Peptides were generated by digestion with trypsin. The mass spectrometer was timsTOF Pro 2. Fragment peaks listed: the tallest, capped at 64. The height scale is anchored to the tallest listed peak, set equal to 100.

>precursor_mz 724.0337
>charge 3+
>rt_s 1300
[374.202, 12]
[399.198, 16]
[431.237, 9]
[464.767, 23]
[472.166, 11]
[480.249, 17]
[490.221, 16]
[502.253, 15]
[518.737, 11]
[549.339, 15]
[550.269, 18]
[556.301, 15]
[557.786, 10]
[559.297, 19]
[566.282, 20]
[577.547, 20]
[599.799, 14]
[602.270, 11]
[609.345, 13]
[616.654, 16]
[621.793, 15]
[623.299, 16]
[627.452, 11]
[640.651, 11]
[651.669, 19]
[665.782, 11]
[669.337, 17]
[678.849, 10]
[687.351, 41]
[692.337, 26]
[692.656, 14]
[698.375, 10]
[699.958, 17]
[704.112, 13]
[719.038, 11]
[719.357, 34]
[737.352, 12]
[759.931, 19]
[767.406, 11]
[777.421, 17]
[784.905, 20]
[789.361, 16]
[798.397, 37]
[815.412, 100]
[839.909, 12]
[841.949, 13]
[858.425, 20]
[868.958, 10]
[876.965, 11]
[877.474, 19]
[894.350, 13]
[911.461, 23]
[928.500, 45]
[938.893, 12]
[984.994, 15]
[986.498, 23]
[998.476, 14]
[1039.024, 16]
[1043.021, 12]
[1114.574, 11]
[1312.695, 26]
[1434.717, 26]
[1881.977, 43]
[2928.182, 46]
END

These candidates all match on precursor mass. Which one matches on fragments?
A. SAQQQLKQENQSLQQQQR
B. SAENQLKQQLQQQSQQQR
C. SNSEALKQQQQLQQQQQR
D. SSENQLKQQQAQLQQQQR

Answer: C, SNSEALKQQQQLQQQQQR.

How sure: 99%
Fragment matches: y3 (431.237) | y4 (559.297) | y5 (687.351) | y6 (815.412) | y7 (928.500) | y10 (1312.695) | y12++ (784.905) | y14++ (876.965) | y15 (1881.977) | b6 (602.270) | b8 (858.425) | b9 (986.498) | b10++ (557.786) | b17++ (998.476) | y6-NH3 (798.397) | y7-NH3 (911.461) | b5-NH3 (472.166) | b12-H2O++ (669.337) | y14++ isotope (877.474)